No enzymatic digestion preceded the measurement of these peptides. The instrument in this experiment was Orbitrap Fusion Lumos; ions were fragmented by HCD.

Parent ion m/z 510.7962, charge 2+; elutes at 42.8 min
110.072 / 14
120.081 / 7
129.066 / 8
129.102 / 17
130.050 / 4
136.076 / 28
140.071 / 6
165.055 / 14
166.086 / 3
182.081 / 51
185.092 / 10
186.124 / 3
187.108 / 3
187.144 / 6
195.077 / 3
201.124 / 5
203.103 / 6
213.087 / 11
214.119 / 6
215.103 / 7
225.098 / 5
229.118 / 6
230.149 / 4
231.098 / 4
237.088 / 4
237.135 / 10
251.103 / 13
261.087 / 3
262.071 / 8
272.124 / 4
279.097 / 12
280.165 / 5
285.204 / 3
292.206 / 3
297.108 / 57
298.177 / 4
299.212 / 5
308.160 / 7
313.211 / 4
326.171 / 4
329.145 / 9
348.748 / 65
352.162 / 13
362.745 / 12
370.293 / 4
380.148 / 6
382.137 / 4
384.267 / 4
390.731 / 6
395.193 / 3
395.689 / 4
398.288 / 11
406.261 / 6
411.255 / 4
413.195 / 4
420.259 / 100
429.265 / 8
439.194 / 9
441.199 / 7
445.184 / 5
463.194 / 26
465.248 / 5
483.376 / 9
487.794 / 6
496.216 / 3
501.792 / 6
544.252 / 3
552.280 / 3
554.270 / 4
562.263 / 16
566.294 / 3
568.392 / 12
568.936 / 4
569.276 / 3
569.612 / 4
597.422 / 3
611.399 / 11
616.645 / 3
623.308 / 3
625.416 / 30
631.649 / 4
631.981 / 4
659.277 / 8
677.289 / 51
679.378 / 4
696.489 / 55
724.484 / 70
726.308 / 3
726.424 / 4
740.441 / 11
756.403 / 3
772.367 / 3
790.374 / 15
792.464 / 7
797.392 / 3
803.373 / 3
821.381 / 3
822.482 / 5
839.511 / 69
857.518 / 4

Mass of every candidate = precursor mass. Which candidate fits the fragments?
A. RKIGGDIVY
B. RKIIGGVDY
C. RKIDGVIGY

B (RKIIGGVDY). Matched b and y ion counts: 7 for A, 12 for B and 6 for C.

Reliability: 99%
Assignments:
136.076: imm. Y
182.081: y1+
187.108: internal VD-CO
214.119: internal GGV
215.103: internal VD
272.124: internal GVD
279.097: y2-H2O+
285.204: b2+
297.108: y2+
313.211: b6++
329.145: internal GGVD
362.745: b7++
370.293: a3+
398.288: b3+
411.255: b8-H2O++
420.259: b8++
501.792: prec-H2O++
568.392: b5+
597.422: a6+
623.308: y6+
625.416: b6+
696.489: a7+
724.484: b7+
822.482: b8-NH3+
839.511: b8+
Likely also present: ETIDVHSGY/2 at m/z 510.74, with b2+ 231.098, y4+ 463.194, y5+ 562.263, y6+ 677.289, y7+ 790.374